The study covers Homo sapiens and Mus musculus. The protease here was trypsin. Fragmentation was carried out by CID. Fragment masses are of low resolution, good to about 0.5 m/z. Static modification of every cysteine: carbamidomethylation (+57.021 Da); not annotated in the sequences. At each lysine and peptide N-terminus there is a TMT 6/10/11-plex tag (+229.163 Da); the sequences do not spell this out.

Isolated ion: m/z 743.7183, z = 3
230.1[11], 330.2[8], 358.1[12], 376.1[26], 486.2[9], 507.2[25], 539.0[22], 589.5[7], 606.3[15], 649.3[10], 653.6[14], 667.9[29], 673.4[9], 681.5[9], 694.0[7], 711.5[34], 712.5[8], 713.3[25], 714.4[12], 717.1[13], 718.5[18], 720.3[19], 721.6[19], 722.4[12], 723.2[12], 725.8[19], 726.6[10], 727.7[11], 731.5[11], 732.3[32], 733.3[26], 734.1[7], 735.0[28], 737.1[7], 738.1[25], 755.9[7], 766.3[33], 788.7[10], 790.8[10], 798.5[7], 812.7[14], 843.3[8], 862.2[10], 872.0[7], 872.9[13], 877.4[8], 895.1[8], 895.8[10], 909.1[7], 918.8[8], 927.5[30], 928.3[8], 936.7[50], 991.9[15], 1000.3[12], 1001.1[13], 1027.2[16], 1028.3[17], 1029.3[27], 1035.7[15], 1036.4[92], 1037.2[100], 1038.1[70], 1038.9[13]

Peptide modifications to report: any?
Nope.

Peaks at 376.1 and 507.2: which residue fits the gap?
It works out to 131.1, which fits methionine (M) (residue mass 131.0).

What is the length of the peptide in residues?
Number of residues: 14.

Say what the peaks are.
{"y1": 376.1, "y2": 507.2, "y3": 606.3, "y4": 766.3, "y9++": 711.5, "y10++": 755.9, "y11++": 790.8, "y12++": 872.9, "y13++": 936.7, "b1": 358.1, "b2": 486.2, "b3": 649.3, "b4": 720.3, "b7++": 539.0, "b9++": 667.9, "b10++": 732.3, "y5-H2O": 877.4, "a1": 330.2, "b13++ or y13-H2O++": 927.5}

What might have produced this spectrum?
QQYASLREEECVMK
Conf.: secure

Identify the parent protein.
Protein-tyrosine kinase 2-beta (PTK2B, Q14289, Homo sapiens), residues 236 to 249; number of other genes with the same peptide: 1.